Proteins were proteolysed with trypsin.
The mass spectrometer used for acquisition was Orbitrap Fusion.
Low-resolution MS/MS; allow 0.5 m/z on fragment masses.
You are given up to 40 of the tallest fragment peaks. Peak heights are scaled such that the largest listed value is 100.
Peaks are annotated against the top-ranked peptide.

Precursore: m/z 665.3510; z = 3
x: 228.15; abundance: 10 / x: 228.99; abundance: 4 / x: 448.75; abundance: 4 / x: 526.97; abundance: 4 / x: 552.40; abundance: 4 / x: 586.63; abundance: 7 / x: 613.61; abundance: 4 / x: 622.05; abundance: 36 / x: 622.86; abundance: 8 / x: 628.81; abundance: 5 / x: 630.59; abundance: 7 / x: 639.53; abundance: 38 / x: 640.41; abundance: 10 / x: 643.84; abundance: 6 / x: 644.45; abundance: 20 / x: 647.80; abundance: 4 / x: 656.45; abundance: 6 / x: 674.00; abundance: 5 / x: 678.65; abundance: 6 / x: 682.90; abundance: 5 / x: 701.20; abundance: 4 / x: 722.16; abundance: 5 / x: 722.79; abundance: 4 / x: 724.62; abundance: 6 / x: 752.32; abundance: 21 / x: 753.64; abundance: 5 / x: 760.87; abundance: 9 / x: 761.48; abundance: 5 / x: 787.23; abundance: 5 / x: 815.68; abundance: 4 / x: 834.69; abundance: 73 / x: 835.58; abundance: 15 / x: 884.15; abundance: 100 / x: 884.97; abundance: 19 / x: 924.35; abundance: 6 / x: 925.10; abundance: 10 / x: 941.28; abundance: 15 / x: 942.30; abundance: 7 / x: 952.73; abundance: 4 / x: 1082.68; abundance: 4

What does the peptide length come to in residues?
It has 16 residues.

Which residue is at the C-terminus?
K, that is, lysine.

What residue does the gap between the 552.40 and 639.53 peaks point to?
That is a gap of 87.13, so it matches serine (S) (residue mass 87.03).

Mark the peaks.
552.40  y4
639.53  y5
952.73  y8
682.90  y11++
760.87  y12++
834.69  y13++
884.15  y14++
941.28  y15++
228.15  b2
630.59  b5
586.63  b9++
622.05  b10++
678.65  b11++
722.16  b12++
674.00  y11-H2O++
640.41  y5 isotope

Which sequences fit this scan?
INVFRPWEEALSEYLK (secure)

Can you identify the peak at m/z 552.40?
The peak at m/z 552.40 is y4: the last 4 residues (EYLK), charge 1+.

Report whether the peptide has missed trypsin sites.
There are none.

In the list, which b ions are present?
b2, b5, b9, b10, b11 and b12.

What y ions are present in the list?
y4, y5, y8, y11, y12, y13, y14 and y15.